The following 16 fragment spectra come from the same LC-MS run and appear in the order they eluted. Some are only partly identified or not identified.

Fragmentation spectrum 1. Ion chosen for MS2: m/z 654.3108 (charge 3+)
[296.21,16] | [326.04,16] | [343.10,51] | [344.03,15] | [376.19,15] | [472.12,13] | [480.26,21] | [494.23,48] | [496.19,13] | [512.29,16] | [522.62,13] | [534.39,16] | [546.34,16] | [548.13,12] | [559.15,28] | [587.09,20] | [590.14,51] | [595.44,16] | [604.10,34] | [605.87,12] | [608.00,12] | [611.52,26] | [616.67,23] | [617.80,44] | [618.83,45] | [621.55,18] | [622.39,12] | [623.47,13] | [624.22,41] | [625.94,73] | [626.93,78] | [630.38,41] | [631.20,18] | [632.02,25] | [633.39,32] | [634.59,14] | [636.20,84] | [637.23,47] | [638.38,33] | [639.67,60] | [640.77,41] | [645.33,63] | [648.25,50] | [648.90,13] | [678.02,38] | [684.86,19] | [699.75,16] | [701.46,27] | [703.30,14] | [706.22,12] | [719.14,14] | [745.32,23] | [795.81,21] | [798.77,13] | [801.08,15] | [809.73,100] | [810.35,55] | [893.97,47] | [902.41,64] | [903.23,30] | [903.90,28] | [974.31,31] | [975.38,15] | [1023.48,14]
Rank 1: [+229.1629]-C[+57.0215]RPN[+0.9840]TQGPTC[+57.0215]SEPAR
How sure: low
Alternative assignments: [+229.1629]-C[+57.0215]RPNTQ[+0.9840]GPTC[+57.0215]SEPAR, low; [+229.1629]-C[+57.0215]R[+0.9840]PNTQGPTC[+57.0215]SEPAR, very low
What each peak is (best match):
- 343.10: y3
- 472.12: y4
- 494.23: b6²⁺
- 522.62: b7²⁺
- 546.34: b2
- 559.15: y5
- 719.14: y6
- 745.32: b11²⁺
- 801.08: b12-H2O²⁺
- 809.73: b12²⁺
- 893.97: b14²⁺
- 974.31: y9
- 975.38: y9 isotope

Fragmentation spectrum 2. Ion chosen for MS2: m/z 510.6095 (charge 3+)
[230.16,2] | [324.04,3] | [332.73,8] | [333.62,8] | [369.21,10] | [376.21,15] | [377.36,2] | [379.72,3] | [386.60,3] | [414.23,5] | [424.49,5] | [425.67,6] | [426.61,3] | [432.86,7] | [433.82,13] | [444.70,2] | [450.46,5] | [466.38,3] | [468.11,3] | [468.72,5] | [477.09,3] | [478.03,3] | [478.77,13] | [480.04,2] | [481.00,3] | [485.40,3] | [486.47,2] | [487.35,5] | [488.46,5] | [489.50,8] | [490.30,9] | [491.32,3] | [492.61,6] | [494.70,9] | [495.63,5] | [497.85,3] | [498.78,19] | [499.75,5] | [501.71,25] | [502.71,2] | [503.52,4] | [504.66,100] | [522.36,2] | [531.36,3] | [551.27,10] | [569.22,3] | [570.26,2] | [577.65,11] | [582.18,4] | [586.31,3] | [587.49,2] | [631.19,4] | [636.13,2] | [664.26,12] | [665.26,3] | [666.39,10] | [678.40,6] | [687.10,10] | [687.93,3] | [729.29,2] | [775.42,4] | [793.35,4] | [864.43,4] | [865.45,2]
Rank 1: [+229.1629]-ALHN[+0.9840]AEC[+57.0215]QK[+229.1629]
How sure: high
What each peak is:
- 332.73: y3²⁺
- 369.21: b5²⁺
- 376.21: y1
- 377.36: y1 isotope
- 414.23: b2
- 433.82: b6²⁺
- 490.30: y6²⁺
- 551.27: b3
- 577.65: b8²⁺
- 664.26: y3
- 665.26: y3 isotope
- 666.39: b4
- 793.35: y4
- 864.43: y5
- 865.45: y5 isotope

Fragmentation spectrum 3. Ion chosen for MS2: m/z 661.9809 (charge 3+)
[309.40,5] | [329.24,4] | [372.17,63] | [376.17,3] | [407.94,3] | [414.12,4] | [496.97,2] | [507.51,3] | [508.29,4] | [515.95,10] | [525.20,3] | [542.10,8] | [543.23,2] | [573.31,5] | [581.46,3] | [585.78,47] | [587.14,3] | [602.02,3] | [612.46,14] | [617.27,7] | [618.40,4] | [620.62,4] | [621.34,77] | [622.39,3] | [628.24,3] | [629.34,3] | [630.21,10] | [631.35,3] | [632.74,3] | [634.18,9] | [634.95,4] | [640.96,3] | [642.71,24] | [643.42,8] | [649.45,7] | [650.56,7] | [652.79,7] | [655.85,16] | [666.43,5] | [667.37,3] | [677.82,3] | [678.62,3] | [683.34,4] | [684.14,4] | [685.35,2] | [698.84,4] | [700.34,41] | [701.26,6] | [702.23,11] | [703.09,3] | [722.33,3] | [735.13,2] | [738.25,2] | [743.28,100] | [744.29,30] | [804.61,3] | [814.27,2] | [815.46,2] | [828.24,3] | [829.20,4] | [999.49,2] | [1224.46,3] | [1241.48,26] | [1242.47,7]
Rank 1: [+229.1629]-GENGLP[+15.9949]GENGAP[+15.9949]GPM[+15.9949]GPR
How sure: low
Alternative assignments: [+229.1629]-GENGLP[+15.9949]GENGAP[+15.9949]GP[+15.9949]MGPR, very low
What each peak is (best match):
- 329.24: y3
- 372.17: y7²⁺
- 573.31: y5
- 585.78: b10²⁺
- 612.46: b11-H2O²⁺
- 621.34: b11²⁺
- 630.21: y6
- 631.35: y6 isotope
- 634.18: y13-NH3²⁺ or y13-H2O²⁺
- 642.71: y13²⁺
- 655.85: parent-H2O³⁺
- 677.82: b12²⁺
- 683.34: b5-NH3
- 700.34: b5
- 701.26: b5 isotope
- 743.28: y7
- 744.29: y7 isotope
- 814.27: y8
- 999.49: b8
- 1241.48: b11
- 1242.47: b11 isotope

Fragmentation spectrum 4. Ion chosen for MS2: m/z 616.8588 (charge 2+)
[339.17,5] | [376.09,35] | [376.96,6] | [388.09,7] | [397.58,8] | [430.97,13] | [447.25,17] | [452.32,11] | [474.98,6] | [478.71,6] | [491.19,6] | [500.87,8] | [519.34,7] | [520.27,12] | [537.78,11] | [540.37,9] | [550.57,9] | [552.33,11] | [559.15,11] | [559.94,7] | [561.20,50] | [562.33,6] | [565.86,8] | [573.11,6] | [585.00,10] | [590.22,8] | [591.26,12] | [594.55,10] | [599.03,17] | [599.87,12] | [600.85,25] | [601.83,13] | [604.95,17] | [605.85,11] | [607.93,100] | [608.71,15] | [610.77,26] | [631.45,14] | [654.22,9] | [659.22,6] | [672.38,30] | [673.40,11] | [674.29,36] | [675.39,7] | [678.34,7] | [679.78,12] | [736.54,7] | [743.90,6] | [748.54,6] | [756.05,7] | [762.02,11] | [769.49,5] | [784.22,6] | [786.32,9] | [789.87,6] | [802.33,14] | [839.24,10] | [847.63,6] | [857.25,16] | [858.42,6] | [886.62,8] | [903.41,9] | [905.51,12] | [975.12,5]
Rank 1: DTLTQLNAK[+229.1629]
How sure: high
What each peak is:
- 376.09: y1
- 376.96: y1 isotope
- 430.97: b4
- 447.25: y2
- 452.32: y6²⁺
- 559.15: b5
- 561.20: y3
- 562.33: y3 isotope
- 607.93: parent-H2O²⁺
- 654.22: b6-H2O
- 674.29: y4
- 675.39: y4 isotope
- 786.32: b7
- 802.33: y5
- 839.24: b8-H2O
- 857.25: b8
- 858.42: b8 isotope
- 903.41: y6

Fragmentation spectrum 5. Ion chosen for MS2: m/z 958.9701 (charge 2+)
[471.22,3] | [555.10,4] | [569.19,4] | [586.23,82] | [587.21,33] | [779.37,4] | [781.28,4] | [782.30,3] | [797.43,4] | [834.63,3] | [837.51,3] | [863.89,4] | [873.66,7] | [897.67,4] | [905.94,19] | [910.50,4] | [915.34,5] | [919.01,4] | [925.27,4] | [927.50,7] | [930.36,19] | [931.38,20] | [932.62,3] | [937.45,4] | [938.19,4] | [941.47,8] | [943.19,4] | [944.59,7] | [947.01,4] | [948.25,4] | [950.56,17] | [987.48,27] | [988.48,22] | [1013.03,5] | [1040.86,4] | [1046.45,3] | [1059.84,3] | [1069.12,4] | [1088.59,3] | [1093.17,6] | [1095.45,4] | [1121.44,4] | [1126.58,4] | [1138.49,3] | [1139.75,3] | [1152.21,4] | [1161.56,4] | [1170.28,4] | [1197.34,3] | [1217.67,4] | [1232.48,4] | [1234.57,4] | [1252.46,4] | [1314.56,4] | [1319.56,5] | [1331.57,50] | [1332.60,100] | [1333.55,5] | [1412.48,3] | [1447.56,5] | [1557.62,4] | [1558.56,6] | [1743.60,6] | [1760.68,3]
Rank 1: no confident match

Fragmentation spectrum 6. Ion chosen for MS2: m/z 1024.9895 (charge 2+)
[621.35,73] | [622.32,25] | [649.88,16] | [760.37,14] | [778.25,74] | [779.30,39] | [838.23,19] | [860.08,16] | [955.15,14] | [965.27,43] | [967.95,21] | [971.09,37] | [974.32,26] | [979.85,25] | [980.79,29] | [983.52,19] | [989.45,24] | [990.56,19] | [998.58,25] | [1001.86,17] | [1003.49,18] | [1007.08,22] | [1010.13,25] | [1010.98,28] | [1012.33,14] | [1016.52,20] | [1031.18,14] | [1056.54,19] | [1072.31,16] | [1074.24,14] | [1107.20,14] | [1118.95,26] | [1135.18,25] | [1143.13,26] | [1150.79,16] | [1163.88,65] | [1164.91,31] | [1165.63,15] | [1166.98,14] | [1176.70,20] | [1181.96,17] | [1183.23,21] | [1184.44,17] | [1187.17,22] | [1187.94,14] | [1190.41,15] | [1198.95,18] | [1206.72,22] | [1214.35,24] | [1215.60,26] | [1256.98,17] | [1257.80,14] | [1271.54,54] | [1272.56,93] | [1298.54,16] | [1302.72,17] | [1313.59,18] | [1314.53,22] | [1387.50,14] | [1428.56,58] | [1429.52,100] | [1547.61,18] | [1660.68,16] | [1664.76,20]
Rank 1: [+229.1629]-C[+57.0215]IC[+57.0215]N[+0.9840]SGYEVDSTGK[+229.1629]
How sure: very low
What each peak is:
- 621.35: y4
- 622.32: y4 isotope
- 778.25: b4
- 779.30: b4 isotope
- 1214.35: b8
- 1271.54: y10
- 1313.59: b9
- 1428.56: b10

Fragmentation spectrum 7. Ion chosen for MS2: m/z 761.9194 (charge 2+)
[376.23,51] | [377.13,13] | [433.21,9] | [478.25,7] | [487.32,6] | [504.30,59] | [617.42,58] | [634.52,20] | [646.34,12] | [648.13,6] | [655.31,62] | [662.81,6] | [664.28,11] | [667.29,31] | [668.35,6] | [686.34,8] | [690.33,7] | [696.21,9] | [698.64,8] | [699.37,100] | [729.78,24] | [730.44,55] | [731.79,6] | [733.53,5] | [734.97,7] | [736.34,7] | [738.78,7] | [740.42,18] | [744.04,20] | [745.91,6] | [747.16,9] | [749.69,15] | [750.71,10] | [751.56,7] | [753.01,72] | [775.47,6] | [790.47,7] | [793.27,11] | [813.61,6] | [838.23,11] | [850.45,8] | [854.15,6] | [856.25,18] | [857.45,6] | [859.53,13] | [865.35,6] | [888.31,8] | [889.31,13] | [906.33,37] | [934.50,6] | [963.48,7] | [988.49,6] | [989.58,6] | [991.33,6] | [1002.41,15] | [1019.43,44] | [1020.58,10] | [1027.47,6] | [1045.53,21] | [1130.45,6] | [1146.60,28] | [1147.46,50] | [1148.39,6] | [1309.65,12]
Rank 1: NVYTGEEILQK[+229.1629]
How sure: high
What each peak is:
- 376.23: y1
- 377.13: b3
- 478.25: b4
- 487.32: y2-NH3
- 504.30: y2
- 617.42: y3
- 646.34: y9-H2O²⁺ or b6-H2O
- 655.31: y9²⁺
- 664.28: b6
- 730.44: y4
- 753.01: parent-H2O²⁺
- 793.27: b7
- 859.53: y5
- 888.31: b8-H2O
- 889.31: b8-NH3
- 906.33: b8
- 988.49: y6
- 1002.41: b9-NH3
- 1019.43: b9
- 1020.58: b9 isotope
- 1027.47: y7-H2O
- 1045.53: y7
- 1130.45: b10-NH3
- 1146.60: y8
- 1147.46: b10
- 1148.39: b10 isotope
- 1309.65: y9

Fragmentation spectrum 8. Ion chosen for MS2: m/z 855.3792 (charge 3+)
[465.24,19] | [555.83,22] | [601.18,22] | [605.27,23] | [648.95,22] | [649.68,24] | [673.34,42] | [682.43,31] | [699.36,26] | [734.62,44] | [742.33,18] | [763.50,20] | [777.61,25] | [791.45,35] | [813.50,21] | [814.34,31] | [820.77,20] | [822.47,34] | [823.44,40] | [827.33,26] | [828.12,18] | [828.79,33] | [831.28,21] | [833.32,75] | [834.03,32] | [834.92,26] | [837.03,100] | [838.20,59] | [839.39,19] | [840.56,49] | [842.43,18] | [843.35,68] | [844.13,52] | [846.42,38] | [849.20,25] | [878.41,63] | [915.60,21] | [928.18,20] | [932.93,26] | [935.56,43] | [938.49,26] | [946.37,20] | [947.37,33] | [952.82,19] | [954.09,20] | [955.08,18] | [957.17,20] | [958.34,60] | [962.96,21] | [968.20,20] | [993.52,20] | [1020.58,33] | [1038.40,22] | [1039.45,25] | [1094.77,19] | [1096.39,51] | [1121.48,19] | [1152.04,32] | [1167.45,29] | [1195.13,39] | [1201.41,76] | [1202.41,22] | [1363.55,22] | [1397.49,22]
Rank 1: [+229.1629]-C[+57.0215]GGDGTTC[+57.0215]YPVAGTFDAN[+0.9840]DLSR
How sure: medium
What each peak is:
- 601.18: b4-H2O or b9²⁺
- 605.27: y5
- 682.43: y13²⁺
- 699.36: b11²⁺
- 734.62: b12²⁺
- 763.50: b13²⁺
- 791.45: y7
- 814.34: b14²⁺
- 878.41: b7
- 938.49: y8
- 1038.40: b8
- 1039.45: y9
- 1096.39: y10
- 1152.04: b20²⁺
- 1167.45: y11
- 1201.41: b9
- 1202.41: b9 isotope
- 1363.55: y13
- 1397.49: b11

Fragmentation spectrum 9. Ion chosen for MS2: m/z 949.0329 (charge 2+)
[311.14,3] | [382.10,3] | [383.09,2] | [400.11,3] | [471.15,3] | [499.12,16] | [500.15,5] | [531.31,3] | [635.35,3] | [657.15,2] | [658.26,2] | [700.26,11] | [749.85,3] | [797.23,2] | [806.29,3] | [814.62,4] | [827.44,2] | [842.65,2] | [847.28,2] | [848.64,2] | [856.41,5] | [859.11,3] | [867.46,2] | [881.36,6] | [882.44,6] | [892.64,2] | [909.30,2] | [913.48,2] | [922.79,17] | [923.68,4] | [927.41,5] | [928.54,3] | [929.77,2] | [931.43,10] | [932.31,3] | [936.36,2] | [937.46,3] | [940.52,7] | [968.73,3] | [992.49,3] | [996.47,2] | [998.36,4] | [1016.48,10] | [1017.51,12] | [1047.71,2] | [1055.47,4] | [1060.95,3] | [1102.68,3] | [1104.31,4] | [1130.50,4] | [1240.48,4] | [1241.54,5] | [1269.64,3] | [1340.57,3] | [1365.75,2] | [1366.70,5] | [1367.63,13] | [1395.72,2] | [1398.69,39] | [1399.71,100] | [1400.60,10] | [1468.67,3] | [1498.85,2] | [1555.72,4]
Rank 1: unidentified

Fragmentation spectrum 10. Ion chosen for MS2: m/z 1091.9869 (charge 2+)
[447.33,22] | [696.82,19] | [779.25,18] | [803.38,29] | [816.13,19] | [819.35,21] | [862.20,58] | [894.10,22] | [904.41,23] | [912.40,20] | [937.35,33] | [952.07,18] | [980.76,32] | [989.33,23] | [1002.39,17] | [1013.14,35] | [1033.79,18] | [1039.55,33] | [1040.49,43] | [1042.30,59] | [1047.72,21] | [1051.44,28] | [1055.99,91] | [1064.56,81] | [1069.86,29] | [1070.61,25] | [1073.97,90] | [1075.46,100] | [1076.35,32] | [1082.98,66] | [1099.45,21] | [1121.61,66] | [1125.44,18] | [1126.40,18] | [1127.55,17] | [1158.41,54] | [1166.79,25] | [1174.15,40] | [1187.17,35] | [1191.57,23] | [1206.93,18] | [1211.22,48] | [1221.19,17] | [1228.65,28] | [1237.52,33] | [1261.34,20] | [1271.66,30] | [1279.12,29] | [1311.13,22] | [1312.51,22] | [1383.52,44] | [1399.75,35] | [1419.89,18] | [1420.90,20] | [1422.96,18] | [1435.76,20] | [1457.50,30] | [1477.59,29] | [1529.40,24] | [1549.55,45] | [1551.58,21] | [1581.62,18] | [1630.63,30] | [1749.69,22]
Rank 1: YC[+57.0215]ELC[+57.0215]ADGYFGDAVDAK[+229.1629]
How sure: low
What each peak is:
- 447.33: y2
- 779.25: b6-H2O
- 904.41: y7
- 912.40: b7
- 1051.44: y8
- 1082.98: parent-H2O²⁺
- 1261.34: b10-H2O
- 1271.66: y10
- 1457.50: y12

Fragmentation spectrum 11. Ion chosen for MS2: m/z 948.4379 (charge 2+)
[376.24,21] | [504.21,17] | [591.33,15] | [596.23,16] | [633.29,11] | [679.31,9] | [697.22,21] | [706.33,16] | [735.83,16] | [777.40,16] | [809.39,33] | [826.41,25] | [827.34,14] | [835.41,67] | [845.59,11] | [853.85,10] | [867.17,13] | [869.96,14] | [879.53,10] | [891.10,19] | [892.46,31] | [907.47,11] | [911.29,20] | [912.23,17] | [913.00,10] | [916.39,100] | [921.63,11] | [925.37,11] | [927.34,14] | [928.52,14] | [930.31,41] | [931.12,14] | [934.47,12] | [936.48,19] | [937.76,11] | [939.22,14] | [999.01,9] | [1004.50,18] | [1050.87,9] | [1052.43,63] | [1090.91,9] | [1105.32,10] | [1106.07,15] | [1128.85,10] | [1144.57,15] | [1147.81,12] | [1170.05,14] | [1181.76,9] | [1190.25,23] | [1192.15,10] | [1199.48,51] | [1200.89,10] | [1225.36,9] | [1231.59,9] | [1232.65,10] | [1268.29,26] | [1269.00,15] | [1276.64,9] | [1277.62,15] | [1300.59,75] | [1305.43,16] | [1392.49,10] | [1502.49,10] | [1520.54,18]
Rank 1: DYFGLTFC[+57.0215]DADSQK[+229.1629]
How sure: high
What each peak is:
- 376.24: y1
- 504.21: y2
- 591.33: y3
- 596.23: b5
- 679.31: b6-H2O
- 697.22: b6
- 706.33: y4
- 735.83: y11²⁺
- 777.40: y5
- 809.39: y12²⁺
- 826.41: b7-H2O
- 827.34: b7-H2O isotope
- 891.10: y13²⁺
- 892.46: y6
- 1004.50: b8
- 1052.43: y7
- 1199.48: y8
- 1300.59: y9
- 1305.43: b11
- 1392.49: b12
- 1502.49: b13-H2O
- 1520.54: b13

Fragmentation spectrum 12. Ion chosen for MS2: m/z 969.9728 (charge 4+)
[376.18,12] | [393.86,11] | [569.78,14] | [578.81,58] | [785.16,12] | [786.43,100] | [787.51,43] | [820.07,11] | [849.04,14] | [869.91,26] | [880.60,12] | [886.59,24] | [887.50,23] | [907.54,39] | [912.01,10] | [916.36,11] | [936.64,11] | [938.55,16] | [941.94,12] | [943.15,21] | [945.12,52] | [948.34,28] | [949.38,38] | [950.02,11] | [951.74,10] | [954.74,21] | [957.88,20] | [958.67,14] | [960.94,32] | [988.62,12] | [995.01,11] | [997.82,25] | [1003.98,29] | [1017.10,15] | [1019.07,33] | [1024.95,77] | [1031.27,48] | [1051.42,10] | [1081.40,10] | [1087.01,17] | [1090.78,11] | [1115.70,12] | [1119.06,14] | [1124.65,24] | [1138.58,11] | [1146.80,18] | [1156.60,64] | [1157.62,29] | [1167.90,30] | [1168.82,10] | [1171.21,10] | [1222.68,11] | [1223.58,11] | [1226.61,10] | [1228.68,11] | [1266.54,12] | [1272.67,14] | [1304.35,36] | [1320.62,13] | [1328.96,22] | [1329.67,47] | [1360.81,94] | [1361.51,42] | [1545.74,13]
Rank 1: GHDLSPLASDILTNTSGSM[+15.9949]DEGDDYLPATTPALEK[+229.1629]
How sure: medium
Alternative assignments: GHDLSP[+15.9949]LASDILTNTSGSMDEGDDYLPATTPALEK[+229.1629], very low
What each peak is (best match):
- 376.18: y1
- 393.86: y5²⁺
- 578.81: y9²⁺
- 786.43: y5
- 787.51: y5 isotope
- 957.88: b19²⁺
- 988.62: y7
- 1138.58: y9-H2O
- 1156.60: y9
- 1157.62: y9 isotope
- 1304.35: b25²⁺
- 1320.62: b13
- 1329.67: y23²⁺
- 1360.81: b26²⁺

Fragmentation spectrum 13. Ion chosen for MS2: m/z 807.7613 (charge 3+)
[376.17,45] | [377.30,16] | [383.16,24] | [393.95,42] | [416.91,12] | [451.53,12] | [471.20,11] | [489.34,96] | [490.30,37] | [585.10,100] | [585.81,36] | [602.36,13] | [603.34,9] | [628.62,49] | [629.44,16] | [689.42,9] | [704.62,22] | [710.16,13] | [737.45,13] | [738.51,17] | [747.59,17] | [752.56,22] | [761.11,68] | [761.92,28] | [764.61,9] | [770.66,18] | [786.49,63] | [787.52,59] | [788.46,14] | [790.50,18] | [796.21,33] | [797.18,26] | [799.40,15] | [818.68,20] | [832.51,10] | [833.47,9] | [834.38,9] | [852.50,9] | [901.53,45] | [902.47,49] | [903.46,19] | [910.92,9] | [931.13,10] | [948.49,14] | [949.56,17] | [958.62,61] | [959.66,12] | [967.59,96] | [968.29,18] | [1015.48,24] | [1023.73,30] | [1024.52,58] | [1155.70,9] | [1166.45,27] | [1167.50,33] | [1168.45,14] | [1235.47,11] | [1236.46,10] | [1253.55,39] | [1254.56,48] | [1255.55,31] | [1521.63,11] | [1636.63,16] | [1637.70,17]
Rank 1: DTQDIVHDLESPGIDPSIIK[+229.1629]
How sure: fairly high
What each peak is:
- 376.17: y1
- 377.30: y1 isotope
- 393.95: y5²⁺
- 451.53: y6²⁺
- 489.34: y2
- 490.30: y2 isotope
- 585.10: y9²⁺
- 602.36: y3
- 628.62: y10²⁺
- 689.42: y4
- 704.62: b13²⁺
- 761.11: b14²⁺
- 786.49: y5
- 818.68: b15²⁺
- 901.53: y6
- 1023.73: b19²⁺
- 1166.45: b10
- 1253.55: b11

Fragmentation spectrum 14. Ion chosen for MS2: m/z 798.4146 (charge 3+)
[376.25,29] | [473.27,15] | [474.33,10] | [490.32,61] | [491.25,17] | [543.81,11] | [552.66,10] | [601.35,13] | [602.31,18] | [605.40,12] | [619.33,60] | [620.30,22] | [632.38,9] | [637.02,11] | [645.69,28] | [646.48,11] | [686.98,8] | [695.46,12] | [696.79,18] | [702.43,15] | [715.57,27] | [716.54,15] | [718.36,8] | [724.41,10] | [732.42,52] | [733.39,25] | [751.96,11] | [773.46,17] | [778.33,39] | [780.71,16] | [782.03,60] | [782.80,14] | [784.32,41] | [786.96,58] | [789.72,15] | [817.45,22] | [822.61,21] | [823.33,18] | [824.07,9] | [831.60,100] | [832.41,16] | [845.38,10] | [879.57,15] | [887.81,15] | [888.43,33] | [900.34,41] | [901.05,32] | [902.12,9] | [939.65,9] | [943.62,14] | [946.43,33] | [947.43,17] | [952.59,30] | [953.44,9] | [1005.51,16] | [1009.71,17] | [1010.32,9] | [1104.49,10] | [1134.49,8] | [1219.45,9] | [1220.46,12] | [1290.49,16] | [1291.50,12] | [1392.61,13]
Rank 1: [+229.1629]-LDLMDEGTDAR[+0.9840]DVLENK[+229.1629]
How sure: fairly high
What each peak is:
- 376.25: y1
- 473.27: y2-NH3
- 490.32: y2
- 491.25: y2 isotope
- 601.35: y3-H2O or b9-H2O²⁺
- 619.33: y3
- 620.30: y3 isotope
- 645.69: b10²⁺ or y9²⁺
- 686.98: y10-H2O²⁺
- 702.43: b4
- 724.41: y11²⁺ or b11²⁺
- 732.42: y4
- 733.39: y4 isotope
- 782.03: b12²⁺
- 817.45: b5
- 822.61: b13-H2O²⁺
- 831.60: b13²⁺ or y5
- 888.43: b14²⁺
- 943.62: b15-H2O²⁺
- 946.43: b6 or y6
- 952.59: b15²⁺
- 1009.71: b16²⁺
- 1104.49: b8
- 1219.45: b9
- 1290.49: b10
- 1291.50: b10 isotope

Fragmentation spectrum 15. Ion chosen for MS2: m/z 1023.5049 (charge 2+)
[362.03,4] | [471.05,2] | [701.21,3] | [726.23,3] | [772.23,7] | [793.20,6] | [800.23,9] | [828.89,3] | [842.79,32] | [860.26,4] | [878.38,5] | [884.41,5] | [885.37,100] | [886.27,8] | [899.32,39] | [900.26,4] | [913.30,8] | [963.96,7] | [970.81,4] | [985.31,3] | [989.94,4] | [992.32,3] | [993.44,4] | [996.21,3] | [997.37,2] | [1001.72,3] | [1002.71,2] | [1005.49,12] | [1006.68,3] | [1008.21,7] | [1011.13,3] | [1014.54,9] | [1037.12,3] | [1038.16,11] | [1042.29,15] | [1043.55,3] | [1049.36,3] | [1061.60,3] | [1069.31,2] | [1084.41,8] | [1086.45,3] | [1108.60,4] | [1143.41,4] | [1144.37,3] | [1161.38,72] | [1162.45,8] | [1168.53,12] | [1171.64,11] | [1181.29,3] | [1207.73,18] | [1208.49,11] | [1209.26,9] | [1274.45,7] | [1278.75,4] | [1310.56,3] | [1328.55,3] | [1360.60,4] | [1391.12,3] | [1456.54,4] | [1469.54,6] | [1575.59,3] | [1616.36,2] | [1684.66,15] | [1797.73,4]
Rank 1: [+229.1629]-LQWDIPGEC[+57.0215]QEVIET
How sure: high
What each peak is:
- 362.03: y3
- 471.05: b2
- 701.21: y6-NH3
- 772.23: b4
- 860.26: y7-H2O
- 878.38: y7
- 885.37: b5
- 886.27: b5 isotope
- 1014.54: parent-H2O²⁺
- 1143.41: y10-H2O
- 1161.38: y10
- 1162.45: y10 isotope
- 1168.53: b8
- 1274.45: y11
- 1310.56: b9-H2O
- 1328.55: b9
- 1456.54: b10
- 1575.59: y13
- 1684.66: b12
- 1797.73: b13

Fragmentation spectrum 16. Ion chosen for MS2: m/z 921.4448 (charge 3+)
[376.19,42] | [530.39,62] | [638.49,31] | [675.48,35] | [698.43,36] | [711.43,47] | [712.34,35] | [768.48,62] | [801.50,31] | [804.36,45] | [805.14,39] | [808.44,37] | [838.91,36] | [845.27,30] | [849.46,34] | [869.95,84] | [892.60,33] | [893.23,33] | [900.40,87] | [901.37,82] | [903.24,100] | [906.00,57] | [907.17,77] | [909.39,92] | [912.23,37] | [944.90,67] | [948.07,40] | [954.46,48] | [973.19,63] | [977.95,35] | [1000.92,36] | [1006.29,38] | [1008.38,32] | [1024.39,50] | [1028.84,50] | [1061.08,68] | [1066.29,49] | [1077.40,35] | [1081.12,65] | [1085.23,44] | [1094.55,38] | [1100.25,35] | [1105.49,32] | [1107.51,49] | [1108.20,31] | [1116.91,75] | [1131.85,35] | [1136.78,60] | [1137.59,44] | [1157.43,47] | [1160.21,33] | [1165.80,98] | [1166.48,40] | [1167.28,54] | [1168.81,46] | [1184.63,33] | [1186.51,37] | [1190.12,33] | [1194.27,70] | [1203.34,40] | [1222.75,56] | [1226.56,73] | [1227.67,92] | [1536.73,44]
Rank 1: DQLEAHIQAAQAM[+15.9949]LAMDTDETSK[+229.1629]
How sure: high
What each peak is:
- 376.19: y1
- 804.36: b15²⁺
- 808.44: y5
- 869.95: b16²⁺
- 909.39: y6
- 977.95: b18²⁺
- 1006.29: b9
- 1024.39: y7
- 1077.40: b10
- 1100.25: b20²⁺
- 1194.27: b22²⁺
- 1226.56: y9
- 1536.73: b14

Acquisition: The sample was sourced from Homo sapiens. The study engineers an Fc-based transport vehicle binding CD98hc (SLC3A2) to carry antibodies across the blood-brain barrier, and characterises its kinetics and biodistribution in knock-in mice and cynomolgus monkeys. These runs are TMT-multiplexed proteomics of isolated brain vessels (capillaries), likely used to profile membrane transporter targets such as CD98hc at the blood-brain barrier. The runs are two TMT sets, each split into 8 high-pH fractions. The peptides come from proteins digested with trypsin. Which instrument and fragmentation? Orbitrap Fusion and CID. MS2 resolution: low (0.5 m/z tolerance).